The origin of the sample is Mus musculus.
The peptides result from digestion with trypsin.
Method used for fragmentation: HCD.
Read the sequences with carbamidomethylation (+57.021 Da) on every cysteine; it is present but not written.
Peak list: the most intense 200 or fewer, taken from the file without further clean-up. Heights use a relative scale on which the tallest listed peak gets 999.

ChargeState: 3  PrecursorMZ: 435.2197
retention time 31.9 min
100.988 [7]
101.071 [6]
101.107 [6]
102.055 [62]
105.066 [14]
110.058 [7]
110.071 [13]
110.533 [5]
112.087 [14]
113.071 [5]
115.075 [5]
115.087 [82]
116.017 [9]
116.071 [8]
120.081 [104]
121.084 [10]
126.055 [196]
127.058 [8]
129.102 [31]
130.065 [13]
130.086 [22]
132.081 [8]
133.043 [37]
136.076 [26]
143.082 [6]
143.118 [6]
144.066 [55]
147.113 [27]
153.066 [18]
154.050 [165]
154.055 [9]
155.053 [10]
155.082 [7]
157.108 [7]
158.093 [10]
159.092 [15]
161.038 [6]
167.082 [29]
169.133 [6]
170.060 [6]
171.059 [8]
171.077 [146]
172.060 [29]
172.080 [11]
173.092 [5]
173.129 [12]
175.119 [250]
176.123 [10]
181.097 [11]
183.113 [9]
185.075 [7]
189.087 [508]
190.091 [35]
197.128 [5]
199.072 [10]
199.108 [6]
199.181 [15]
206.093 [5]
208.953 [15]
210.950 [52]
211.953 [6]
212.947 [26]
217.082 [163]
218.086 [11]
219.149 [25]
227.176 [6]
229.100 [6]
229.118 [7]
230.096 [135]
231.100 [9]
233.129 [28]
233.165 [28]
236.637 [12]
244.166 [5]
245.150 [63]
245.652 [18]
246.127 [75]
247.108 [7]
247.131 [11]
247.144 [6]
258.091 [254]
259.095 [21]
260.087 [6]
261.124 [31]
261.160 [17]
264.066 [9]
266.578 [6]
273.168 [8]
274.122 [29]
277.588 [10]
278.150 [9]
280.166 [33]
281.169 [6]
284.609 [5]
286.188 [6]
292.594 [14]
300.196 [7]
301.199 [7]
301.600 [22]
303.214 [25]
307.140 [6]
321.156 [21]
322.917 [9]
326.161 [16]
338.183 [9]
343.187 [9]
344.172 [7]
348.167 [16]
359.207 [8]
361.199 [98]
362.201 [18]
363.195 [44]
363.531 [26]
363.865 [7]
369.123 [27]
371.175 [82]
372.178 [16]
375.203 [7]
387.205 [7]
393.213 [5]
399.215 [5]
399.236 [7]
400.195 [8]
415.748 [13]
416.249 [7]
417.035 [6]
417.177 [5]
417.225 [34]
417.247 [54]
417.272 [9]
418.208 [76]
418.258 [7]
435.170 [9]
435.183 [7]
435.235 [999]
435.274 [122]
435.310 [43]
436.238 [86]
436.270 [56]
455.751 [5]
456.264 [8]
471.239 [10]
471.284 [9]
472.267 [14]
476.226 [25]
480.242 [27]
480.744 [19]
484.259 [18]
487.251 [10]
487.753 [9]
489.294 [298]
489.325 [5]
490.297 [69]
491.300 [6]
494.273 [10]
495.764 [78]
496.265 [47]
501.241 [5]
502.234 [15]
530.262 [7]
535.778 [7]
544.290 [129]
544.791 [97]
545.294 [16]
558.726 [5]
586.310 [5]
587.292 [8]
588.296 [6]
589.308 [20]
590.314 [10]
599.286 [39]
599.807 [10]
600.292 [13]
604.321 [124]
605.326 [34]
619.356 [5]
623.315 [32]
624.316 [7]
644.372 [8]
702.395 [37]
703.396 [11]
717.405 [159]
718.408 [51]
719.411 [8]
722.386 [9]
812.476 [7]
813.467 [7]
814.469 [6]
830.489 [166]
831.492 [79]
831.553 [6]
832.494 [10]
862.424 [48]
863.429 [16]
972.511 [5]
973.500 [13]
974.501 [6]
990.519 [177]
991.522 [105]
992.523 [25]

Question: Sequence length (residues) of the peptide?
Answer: It has 10 residues.

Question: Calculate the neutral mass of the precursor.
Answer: 1302.637 Da, from (m/z − 1.00728) × 3.

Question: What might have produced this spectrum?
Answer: SEPCLLDWRK
Est. probability: 99%

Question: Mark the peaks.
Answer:
| m/z | ion |
|---|---|
| 147.113 | y1 +K |
| 303.214 | y2 +R |
| 489.294 | y3 +W |
| 245.150 | y3 2+ |
| 604.321 | y4 +D |
| 717.405 | y5 +L |
| 359.207 | y5 2+ |
| 830.489 | y6 +L |
| 415.748 | y6 2+ |
| 990.519 | y7 +C |
| 495.764 | y7 2+ |
| 544.290 | y8 2+ +P |
| 363.195 | y8 3+ |
| 217.082 | b2 +SE |
| 129.102 | y1-H2O |
| 130.086 | y1-NH3 |
| 286.188 | y2-NH3 |
| 471.284 | y3-H2O |
| 472.267 | y3-NH3 |
| 236.637 | y3-NH3 2+ |
| 586.310 | y4-H2O |
| 587.292 | y4-NH3 |
| 812.476 | y6-H2O |
| 813.467 | y6-NH3 |
| 972.511 | y7-H2O |
| 973.500 | y7-NH3 |
| 487.251 | y7-NH3 2+ |
| 535.778 | y8-NH3 2+ |
| 599.807 | y9-H2O 2+ |
| 199.072 | b2-H2O |
| 189.087 | a2 |
| 199.181 | internal LL-CO |
| 227.176 | internal LL |
| 229.118 | internal LD |
| 230.096 | internal PC-CO |
| 246.127 | internal CL-CO |
| 258.091 | internal PC |
| 274.122 | internal CL |
| 343.187 | internal WR |
| 371.175 | internal PCL |
| 387.205 | internal CLL |
| 484.259 | internal PCLL |
| 502.234 | internal CLLD |
| 599.286 | internal PCLLD |
| 101.107 | Imm-K |
| 102.055 | Imm-E |
| 112.087 | Imm-R-NH3 |
| 133.043 | Imm-C(cam) |
| 159.092 | Imm-W |
| 190.091 | a2 isotope |
| 218.086 | b2 isotope |
| 231.100 | internal PC-CO isotope |
| 245.652 | y3 2+ isotope |
| 247.131 | internal CL-CO isotope |
| 259.095 | internal PC isotope |
| 363.531 | y8 3+ isotope |
| 363.865 | y8 3+ 2nd isotope |
| 372.178 | internal PCL isotope |
| 416.249 | y6 2+ isotope |
| 487.753 | y7-NH3 2+ isotope |
| 490.297 | y3 isotope |
| 491.300 | y3 2nd isotope |
| 496.265 | y7 2+ isotope |
| 544.791 | y8 2+ isotope |
| 545.294 | y8 2+ 2nd isotope |
| 588.296 | y4-NH3 isotope |
| 600.292 | internal PCLLD isotope |
| 605.326 | y4 isotope |
| 718.408 | y5 isotope |
| 719.411 | y5 2nd isotope |
| 814.469 | y6-NH3 isotope |
| 831.492 | y6 isotope |
| 832.494 | y6 2nd isotope |
| 974.501 | y7-NH3 isotope |
| 991.522 | y7 isotope |
| 992.523 | y7 2nd isotope |